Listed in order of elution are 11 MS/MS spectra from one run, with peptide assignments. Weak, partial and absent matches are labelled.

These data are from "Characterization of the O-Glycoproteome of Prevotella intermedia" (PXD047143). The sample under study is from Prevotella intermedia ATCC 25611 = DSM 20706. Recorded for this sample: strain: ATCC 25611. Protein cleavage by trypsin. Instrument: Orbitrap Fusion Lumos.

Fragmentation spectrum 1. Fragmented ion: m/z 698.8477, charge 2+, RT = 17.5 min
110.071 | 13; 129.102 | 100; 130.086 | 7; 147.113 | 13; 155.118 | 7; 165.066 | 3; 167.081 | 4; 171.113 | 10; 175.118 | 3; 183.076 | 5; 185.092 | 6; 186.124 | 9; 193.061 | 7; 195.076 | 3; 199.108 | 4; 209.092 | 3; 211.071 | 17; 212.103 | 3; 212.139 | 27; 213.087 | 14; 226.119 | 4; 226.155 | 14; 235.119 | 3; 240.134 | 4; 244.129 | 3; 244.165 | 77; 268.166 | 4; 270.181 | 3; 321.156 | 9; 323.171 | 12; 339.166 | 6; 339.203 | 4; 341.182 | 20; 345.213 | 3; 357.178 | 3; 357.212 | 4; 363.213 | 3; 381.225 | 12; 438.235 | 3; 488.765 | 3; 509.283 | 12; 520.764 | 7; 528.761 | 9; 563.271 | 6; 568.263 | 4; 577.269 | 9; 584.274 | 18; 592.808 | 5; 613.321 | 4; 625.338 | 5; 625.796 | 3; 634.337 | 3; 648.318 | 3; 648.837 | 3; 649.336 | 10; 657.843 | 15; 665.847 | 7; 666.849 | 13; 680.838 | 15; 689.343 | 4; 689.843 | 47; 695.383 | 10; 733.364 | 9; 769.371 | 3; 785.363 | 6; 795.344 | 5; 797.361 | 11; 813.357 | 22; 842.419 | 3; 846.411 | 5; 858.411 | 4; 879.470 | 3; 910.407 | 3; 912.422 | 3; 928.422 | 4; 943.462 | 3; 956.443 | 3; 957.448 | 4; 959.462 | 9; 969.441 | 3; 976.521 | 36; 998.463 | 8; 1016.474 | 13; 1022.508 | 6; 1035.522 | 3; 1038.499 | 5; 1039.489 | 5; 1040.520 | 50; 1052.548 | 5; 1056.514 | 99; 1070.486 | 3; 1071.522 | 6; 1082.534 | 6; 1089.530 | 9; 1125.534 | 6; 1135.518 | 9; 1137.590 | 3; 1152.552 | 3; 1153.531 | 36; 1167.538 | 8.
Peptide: [Acetyl]-EGKPTM[Oxidation]SVGAHPK
ID confidence: 0.65
Annotation: 110.07 immonium H; 129.10 y1-H2O; 130.09 y1-NH3; 147.11 y1; 211.07 b2-H2O; 226.12 internal-SVG-H2O; 226.16 y2-H2O; 244.13 internal-SVG; 244.17 y2; 339.17 b3-H2O; 357.18 b3; 363.21 y3-H2O; 381.23 y3; 488.77 y10-CH4SO^2; 509.28 y5; 520.76 y10^2; 568.26 b11-H2O^2; 577.27 b11^2; 613.32 y12^2; 625.80 b12^2; 666.85 p-CH4SO^2; 689.84 p-H2O^2; 695.38 y7; 842.42 y8; 879.47 y9-CH4SO; 943.46 y9; 976.52 y10-CH4SO; 998.46 b10-H2O; 1016.47 b10; 1022.51 y10-H2O; 1040.52 y10; 1089.53 b11-CH4SO; 1125.53 a11; 1135.52 b11-H2O; 1153.53 b11

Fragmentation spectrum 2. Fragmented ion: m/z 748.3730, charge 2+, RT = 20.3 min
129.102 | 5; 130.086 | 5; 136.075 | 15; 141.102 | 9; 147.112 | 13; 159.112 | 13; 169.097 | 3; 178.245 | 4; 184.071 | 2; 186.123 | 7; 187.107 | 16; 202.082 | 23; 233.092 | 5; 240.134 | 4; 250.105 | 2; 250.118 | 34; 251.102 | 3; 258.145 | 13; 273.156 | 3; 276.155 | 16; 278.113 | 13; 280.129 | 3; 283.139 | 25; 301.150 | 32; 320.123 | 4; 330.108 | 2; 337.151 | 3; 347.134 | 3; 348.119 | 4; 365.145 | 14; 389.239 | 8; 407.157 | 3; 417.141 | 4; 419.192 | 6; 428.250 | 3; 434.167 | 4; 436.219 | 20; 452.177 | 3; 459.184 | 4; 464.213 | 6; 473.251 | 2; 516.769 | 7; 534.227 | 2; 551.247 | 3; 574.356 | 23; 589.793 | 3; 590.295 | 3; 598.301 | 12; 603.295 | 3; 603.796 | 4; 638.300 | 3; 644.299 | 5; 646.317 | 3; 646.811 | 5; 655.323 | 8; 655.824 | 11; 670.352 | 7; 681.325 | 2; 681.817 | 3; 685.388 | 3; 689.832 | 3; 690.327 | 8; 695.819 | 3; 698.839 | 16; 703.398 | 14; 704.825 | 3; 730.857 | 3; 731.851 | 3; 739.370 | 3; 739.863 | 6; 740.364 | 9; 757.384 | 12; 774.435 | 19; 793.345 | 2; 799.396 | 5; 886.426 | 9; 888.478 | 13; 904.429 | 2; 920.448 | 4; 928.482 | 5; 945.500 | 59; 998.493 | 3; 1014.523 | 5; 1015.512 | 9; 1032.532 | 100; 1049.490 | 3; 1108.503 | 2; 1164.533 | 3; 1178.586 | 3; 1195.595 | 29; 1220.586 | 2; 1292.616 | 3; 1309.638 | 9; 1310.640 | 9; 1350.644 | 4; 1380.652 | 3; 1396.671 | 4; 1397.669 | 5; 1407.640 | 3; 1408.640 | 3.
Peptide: VSNYSGNAEK[Carbamidomethyl]IEK
ID confidence: 0.90
Stretches of unproven order: none
Annotation: 129.10 y1-H2O; 130.09 y1-NH3; 136.08 immonium Y; 147.11 y1; 159.11 a2; 169.10 b2-H2O; 184.07 internal-SN-H2O; 187.11 b2; 202.08 internal-SN; 233.09 internal-YS-H2O; 250.12 internal-NY-CO; 251.10 internal-YS; 258.15 y2-H2O; 273.16 a3; 276.16 y2; 278.11 internal-NY; 283.14 b3-H2O; 301.15 b3; 347.13 internal-SNY-H2O; 365.15 internal-SNY; 389.24 y3; 428.25 internal-EK[Carbamidomethyl]I; 436.22 a4; 452.18 internal-SNYS; 464.21 b4; 473.25 y8^2; 516.77 y9^2; 551.25 b5; 574.36 y4; 589.79 y10-NH3^2; 590.30 y10-NH3^2 M+1; 598.30 y10^2; 646.32 y11-H2O^2; 646.81 y11-NH3^2; 655.32 y11^2; 655.82 y11^2 M+1; 685.39 y5-H2O; 689.83 y12-H2O^2; 690.33 y12-NH3^2; 698.84 y12^2; 703.40 y5; 739.37 p-H2O^2; 739.86 p-NH3^2; 740.36 p-NH3^2 M+1; 774.44 y6; 793.35 b8; 888.48 y7; 945.50 y8; 1014.52 y9-H2O; 1015.51 y9-NH3; 1032.53 y9; 1195.60 y10; 1220.59 b11; 1292.62 y11-NH3; 1309.64 y11; 1310.64 y11 M+1; 1396.67 y12; 1397.67 y12 M+1

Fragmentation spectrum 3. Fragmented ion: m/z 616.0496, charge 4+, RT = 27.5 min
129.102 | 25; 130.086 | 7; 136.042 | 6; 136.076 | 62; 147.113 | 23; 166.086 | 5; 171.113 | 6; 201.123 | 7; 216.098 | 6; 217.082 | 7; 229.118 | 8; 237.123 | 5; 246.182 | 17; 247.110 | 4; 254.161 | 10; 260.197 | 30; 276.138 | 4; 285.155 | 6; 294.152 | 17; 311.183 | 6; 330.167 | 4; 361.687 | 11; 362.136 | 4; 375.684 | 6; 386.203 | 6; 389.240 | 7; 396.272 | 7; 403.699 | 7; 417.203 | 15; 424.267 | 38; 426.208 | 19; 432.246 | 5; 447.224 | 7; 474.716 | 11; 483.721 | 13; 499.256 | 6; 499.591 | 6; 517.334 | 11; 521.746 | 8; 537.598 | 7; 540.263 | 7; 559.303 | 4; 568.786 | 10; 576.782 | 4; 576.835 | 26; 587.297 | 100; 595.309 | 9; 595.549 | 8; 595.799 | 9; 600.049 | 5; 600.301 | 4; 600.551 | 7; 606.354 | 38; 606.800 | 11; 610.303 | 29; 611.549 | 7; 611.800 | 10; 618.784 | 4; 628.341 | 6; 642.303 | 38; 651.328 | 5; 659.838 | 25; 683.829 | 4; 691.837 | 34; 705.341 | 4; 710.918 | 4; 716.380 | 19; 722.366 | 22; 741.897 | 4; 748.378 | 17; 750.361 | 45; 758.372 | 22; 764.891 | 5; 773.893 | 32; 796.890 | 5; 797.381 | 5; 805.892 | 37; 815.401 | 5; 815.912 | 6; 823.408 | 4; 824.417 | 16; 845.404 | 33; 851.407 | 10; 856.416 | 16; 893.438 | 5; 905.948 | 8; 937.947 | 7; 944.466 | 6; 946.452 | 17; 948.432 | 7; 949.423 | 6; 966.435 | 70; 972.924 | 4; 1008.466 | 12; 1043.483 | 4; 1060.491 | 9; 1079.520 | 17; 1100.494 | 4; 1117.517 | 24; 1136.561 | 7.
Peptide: none found

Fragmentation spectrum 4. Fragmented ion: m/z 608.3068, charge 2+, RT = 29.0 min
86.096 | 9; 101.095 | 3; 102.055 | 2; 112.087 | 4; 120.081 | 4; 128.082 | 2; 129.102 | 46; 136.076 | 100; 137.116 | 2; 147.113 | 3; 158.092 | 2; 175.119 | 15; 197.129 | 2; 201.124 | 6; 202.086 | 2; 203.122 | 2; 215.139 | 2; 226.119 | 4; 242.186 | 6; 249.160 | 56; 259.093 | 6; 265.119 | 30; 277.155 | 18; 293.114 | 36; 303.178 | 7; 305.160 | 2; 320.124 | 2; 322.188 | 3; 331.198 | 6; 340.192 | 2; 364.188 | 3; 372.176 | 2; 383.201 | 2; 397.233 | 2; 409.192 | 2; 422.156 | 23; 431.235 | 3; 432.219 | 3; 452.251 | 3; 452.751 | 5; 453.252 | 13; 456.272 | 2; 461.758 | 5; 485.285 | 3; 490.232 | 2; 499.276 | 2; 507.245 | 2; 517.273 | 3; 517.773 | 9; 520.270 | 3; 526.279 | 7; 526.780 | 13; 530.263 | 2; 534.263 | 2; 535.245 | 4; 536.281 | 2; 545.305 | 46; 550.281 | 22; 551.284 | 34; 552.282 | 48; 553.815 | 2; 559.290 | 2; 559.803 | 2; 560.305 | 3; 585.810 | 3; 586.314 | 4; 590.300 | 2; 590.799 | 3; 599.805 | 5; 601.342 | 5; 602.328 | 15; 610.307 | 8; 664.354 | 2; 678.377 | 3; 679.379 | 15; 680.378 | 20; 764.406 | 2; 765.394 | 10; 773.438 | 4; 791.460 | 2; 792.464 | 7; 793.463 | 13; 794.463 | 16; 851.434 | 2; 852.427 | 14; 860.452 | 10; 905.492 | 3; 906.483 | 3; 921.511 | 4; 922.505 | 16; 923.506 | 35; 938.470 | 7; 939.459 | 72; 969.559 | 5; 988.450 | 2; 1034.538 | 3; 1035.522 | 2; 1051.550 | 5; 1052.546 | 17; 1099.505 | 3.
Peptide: YLSSYGIQ[Deamidated]QR
ID confidence: 0.95
Stretches of unproven order: none
Annotation: 86.10 immonium L/I; 112.09 immonium R-NH3; 136.08 immonium Y; 158.09 y1-NH3; 175.12 y1; 201.12 internal-LS; 249.16 a2; 277.16 b2; 303.18 y2; 364.19 b3; 383.20 y6^2; 432.22 y3; 517.77 y9-H2O^2; 526.78 y9^2; 545.31 y4; 602.33 y5; 765.39 y6; 852.43 y7; 939.46 y8; 1034.54 y9-H2O; 1035.52 y9-NH3; 1052.55 y9

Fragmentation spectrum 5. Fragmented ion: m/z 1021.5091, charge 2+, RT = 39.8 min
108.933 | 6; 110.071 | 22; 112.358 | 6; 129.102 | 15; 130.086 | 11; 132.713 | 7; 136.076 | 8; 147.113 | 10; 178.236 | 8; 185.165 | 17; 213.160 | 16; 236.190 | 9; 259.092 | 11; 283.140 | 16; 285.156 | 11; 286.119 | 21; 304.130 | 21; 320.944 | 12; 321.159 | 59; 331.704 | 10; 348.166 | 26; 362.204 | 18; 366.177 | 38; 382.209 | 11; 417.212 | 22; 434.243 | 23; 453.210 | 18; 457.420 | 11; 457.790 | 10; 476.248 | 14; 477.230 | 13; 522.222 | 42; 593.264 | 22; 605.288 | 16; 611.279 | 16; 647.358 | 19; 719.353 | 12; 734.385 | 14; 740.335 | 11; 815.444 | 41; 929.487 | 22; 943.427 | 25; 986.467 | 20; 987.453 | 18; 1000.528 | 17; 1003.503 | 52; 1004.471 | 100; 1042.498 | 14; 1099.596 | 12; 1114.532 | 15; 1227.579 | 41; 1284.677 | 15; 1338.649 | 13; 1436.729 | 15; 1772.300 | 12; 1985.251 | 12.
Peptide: DLHSGTFGGAVANPANVLC[Propionamide]K
ID confidence: 0.90
Stretches of unproven order: D1-H3, G5-T6, G8-A10, P14-A15, N16-V17
Annotation: 110.07 immonium H; 129.10 y1-H2O; 130.09 y1-NH3; 147.11 y1; 185.17 internal-VL-CO; 213.16 internal-VL; 283.14 internal-ANP; 285.16 internal-VAN; 304.13 y2-NH3; 321.16 y2; 348.17 b3-H2O; 366.18 b3; 382.21 internal-VANP; 417.21 y3-NH3; 434.24 y3; 453.21 b4; 593.26 b6-H2O; 605.29 b13-H2O^2; 611.28 b6; 647.36 y5; 740.34 b7-H2O; 815.44 y7; 929.49 y8; 943.43 b10; 1000.53 y9; 1042.50 b11; 1099.60 y10; 1227.58 b13; 1284.68 y13

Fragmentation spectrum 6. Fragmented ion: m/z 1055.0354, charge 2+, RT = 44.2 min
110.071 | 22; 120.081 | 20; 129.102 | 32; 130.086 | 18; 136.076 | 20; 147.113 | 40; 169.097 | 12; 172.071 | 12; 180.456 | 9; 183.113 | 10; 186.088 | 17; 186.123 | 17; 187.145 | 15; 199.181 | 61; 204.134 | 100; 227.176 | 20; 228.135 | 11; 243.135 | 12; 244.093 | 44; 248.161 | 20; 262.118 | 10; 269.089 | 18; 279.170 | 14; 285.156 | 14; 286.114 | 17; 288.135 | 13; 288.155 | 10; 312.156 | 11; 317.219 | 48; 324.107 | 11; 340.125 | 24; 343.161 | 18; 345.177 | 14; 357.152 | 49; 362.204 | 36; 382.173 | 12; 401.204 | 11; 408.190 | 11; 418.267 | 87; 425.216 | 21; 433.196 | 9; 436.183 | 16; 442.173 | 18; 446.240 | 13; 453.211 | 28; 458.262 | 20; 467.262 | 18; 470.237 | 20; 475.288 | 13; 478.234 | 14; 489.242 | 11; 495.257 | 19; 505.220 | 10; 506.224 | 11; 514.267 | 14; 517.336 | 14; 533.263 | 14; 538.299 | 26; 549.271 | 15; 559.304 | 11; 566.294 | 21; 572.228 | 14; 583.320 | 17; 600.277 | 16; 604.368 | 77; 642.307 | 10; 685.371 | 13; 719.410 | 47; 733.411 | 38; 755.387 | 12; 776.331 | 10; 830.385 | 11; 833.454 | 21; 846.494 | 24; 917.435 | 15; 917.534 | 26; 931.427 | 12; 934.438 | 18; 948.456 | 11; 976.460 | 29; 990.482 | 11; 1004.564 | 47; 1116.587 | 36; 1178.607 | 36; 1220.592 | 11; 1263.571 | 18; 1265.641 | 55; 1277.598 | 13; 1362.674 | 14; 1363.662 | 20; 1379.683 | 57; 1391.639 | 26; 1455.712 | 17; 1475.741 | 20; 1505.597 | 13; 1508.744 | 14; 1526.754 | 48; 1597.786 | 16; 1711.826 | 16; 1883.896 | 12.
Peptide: IIGNNAFNSC[Propionamide]SALESVTIGK
ID confidence: 0.75
Annotation: 120.08 immonium F; 129.10 y1-H2O; 130.09 y1-NH3; 147.11 y1; 172.07 internal-GN; 186.09 internal-NA; 186.12 y2-H2O; 199.18 a2; 204.13 y2; 227.18 b2; 243.14 internal-LE; 262.12 internal-FN; 285.16 internal-IGN; 286.11 internal-GNN; 288.16 internal-SVT; 317.22 y3; 357.15 internal-GNNA; 401.20 internal-SALE; 418.27 y4; 495.26 b5-NH3; 517.34 y5; 566.29 b6-NH3; 583.32 b6; 604.37 y6; 733.41 y7; 846.49 y8; 917.53 y9; 1004.56 y10; 1178.61 y11; 1263.57 b12; 1265.64 y12; 1379.68 y13; 1508.74 y14-H2O; 1526.75 y14; 1597.79 y15; 1711.83 y16

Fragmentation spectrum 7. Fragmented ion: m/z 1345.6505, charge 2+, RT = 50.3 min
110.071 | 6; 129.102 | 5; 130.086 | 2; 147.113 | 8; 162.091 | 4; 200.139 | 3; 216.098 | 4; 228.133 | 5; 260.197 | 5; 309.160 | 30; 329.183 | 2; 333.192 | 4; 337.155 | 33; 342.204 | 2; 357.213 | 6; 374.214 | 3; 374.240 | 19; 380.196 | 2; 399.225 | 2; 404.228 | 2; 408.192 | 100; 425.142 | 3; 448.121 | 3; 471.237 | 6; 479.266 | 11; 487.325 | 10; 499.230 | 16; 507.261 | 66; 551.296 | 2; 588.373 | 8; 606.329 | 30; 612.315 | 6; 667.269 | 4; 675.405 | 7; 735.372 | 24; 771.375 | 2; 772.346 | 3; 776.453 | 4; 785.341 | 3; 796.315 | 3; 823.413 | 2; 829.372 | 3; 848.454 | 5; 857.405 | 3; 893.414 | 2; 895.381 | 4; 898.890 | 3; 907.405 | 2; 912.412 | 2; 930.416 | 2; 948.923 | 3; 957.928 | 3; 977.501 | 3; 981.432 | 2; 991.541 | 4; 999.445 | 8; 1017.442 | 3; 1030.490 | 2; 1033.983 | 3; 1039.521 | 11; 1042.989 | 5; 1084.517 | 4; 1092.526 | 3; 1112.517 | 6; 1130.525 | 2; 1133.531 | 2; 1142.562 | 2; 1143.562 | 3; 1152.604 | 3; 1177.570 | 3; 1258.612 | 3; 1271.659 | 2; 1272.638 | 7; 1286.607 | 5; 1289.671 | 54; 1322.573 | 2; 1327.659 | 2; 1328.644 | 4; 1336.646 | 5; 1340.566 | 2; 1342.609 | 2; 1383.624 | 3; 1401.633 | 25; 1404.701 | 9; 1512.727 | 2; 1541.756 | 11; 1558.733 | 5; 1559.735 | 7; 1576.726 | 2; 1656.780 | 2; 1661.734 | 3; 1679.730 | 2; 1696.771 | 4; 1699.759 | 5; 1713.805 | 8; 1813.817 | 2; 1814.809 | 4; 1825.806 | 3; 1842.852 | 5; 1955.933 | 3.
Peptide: [Delta:H(2)C(2)]-FYAVVELEGDHDPSNNTTSTINIK
ID confidence: 0.90
Stretches of unproven order: F1-Y2, P13-N15
Annotation: 110.07 immonium H; 129.10 y1-H2O; 130.09 y1-NH3; 147.11 y1; 200.14 internal-IN-CO; 216.10 internal-NT; 228.13 internal-IN; 260.20 y2; 309.16 a2; 329.18 internal-TIN; 337.16 b2; 342.20 internal-VEL; 357.21 y3-NH3; 374.24 y3; 380.20 a3; 399.23 internal-AVVE; 408.19 b3; 425.14 internal-GDHD; 479.27 a4; 487.33 y4; 507.26 b4; 588.37 y5; 606.33 b5; 675.41 y6; 735.37 b6; 771.38 y14^2; 776.45 y7; 848.45 b7; 857.41 y16^2; 898.89 b16-NH3^2; 907.41 b16^2; 948.92 b17-H2O^2; 957.93 b17^2; 977.50 b8; 991.54 y9; 999.45 b18-H2O^2; 1033.98 y19-H2O^2; 1042.99 y19^2; 1092.53 y20^2; 1177.57 y22^2; 1258.61 a11; 1271.66 y12-H2O; 1272.64 y12-NH3; 1286.61 b11; 1289.67 y12; 1336.65 p-H2O^2; 1383.62 b12-H2O; 1401.63 b12; 1404.70 y13; 1541.76 y14; 1656.78 y15; 1696.77 y16-NH3; 1699.76 b15; 1713.81 y16; 1813.82 b16; 1814.81 b16 M+1; 1825.81 y17-NH3; 1842.85 y17; 1955.93 y18

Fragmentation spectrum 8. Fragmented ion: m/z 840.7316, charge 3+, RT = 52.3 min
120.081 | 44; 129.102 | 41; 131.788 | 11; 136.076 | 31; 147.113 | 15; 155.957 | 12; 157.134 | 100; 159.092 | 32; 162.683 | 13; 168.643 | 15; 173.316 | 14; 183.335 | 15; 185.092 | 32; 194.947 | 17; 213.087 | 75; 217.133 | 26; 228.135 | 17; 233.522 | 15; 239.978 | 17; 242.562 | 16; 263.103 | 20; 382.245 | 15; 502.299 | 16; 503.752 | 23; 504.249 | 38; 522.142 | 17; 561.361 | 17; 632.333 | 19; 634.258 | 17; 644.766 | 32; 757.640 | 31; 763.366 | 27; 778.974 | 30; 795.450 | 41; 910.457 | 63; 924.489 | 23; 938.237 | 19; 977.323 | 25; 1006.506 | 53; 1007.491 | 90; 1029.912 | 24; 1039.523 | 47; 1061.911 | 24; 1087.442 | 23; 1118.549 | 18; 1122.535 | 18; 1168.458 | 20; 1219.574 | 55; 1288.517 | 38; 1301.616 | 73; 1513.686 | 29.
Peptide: KPGVWNLEDFDPDPFMEQLN[Deamidated]K
ID confidence: 0.85
Lower-ranked matches: KPGVWNLEDFDPDPFMEQ[Deamidated]LNK (prob. 0.05)
Stretches of unproven order: K1-V4, W5-L7, F10-D11, P14-F15, E17-N20
Annotation, assuming the first: 120.08 immonium F; 129.10 y1-H2O; 147.11 y1; 159.09 immonium W; 382.25 b4; 504.25 y8^2; 632.33 y5; 763.37 y6; 795.45 b7; 924.49 b8; 1007.49 y8; 1039.52 b9; 1122.54 y9; 1219.57 y10; 1301.62 b11; 1513.69 b13

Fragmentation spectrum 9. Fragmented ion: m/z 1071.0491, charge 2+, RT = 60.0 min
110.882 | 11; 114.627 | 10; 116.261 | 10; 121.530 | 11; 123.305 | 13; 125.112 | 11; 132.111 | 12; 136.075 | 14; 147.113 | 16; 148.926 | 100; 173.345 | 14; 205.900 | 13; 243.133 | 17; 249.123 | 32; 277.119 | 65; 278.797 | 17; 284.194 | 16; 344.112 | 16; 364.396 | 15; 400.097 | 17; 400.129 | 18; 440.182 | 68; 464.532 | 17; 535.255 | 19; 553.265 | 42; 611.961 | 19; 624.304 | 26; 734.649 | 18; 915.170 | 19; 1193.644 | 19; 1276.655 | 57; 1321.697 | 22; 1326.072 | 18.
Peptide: [Acetyl]-AYYLAQIPFTAEQLAASNK
ID confidence: 0.40
Annotation: 136.08 immonium Y; 147.11 y1; 249.12 a2; 277.12 b2; 440.18 b3; 535.26 b4-H2O; 553.27 b4; 624.30 b5; 1276.66 y12

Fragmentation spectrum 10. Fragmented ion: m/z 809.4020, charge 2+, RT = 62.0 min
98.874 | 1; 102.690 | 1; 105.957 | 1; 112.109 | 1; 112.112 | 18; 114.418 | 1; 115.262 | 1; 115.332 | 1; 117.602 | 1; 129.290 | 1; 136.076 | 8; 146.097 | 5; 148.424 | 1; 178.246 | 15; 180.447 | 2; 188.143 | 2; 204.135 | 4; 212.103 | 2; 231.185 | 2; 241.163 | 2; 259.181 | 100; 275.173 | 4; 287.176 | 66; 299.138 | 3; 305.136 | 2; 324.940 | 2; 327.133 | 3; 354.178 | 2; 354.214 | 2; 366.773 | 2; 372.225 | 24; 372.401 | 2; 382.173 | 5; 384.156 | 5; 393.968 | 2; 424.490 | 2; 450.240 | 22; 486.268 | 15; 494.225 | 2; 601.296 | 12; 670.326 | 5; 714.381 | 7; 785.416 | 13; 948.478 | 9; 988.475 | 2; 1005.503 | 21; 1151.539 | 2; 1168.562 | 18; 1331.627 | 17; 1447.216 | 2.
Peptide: [Delta:H(2)C(2)]-FLYYGYALDNPAGK
ID confidence: 0.85
Stretches of unproven order: F1-L2, G13-K14
Annotation: 136.08 immonium Y; 146.10 a1; 204.14 y2; 212.10 internal-NP; 259.18 a2; 275.17 y3; 287.18 b2; 299.14 internal-YY-CO; 327.13 internal-YY; 354.21 y4-H2O; 372.23 y4; 384.16 internal-YYG; 450.24 b3; 486.27 y5; 601.30 y6; 670.33 b5; 714.38 y7; 785.42 y8; 948.48 y9; 988.48 y10-NH3; 1005.50 y10; 1151.54 y11-NH3; 1168.56 y11; 1331.63 y12

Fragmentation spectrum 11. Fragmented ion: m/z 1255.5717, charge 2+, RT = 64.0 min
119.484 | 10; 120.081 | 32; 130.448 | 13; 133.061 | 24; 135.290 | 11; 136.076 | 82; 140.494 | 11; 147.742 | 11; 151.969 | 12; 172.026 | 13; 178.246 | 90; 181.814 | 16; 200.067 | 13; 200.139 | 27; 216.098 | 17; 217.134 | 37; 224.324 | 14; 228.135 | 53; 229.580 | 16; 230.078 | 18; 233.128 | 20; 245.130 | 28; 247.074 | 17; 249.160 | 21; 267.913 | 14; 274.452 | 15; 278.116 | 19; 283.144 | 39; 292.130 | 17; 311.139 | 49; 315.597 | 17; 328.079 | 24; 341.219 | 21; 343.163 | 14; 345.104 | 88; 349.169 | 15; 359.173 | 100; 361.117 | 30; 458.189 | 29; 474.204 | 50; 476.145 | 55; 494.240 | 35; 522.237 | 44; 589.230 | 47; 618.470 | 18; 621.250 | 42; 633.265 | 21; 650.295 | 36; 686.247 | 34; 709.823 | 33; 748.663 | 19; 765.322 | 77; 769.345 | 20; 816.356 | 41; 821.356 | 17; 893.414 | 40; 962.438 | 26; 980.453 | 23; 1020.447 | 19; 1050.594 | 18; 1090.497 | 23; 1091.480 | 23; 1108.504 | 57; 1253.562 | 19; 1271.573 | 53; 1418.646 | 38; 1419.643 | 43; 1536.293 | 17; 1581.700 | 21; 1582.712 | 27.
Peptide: unknown